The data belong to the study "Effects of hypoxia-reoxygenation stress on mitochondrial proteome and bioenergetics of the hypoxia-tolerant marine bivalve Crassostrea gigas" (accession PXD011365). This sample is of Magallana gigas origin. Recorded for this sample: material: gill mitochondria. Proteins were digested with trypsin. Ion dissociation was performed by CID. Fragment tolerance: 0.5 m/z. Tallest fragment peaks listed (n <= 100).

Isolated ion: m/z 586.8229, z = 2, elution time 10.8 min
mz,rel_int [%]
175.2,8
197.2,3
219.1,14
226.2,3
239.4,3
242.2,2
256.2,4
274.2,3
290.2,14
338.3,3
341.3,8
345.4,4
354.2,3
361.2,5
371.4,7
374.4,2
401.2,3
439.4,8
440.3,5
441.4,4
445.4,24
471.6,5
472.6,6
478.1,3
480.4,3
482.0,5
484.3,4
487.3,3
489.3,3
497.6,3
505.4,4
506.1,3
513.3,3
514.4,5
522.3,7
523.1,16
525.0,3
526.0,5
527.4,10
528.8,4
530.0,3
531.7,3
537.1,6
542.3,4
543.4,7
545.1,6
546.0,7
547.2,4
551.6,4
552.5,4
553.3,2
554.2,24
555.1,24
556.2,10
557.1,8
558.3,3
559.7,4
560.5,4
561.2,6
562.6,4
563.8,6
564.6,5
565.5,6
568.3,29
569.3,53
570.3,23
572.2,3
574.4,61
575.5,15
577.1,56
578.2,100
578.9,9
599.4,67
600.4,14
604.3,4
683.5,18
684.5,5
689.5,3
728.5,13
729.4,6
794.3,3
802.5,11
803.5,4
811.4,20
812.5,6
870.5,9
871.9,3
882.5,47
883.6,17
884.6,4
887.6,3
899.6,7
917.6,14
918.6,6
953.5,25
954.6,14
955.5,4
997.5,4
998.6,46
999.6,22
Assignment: VRDLDEAAKR
How sure: 99%
Molecular formula: C48H85N17O17
Theoretical neutral mass: 1171.6309 Da
Backbone bonds with an ion: 8 of 9
Protein: Spectrin alpha chain (CGI_10025721, K1R401)
Location: 1246-1255
Observed mass: 1171.631 Da
Stretches of unproven order: V1-R2
Assignments: 175.2 -> y1; 256.2 -> b2; 354.2 -> b3-NH3; 371.4 -> b3; 374.4 -> y3; 445.4 -> y4; 484.3 -> b4; 574.4 -> y5; 575.5 -> y5 isotope; 578.2 -> precursor-H2O++; 599.4 -> b5; 600.4 -> b5 isotope; 689.5 -> y6; 728.5 -> b6; 729.4 -> b6 isotope; 802.5 -> y7; 803.5 -> y7 isotope; 870.5 -> b8; 899.6 -> y8-H2O; 917.6 -> y8; 918.6 -> y8 isotope; 998.6 -> b9; 999.6 -> b9 isotope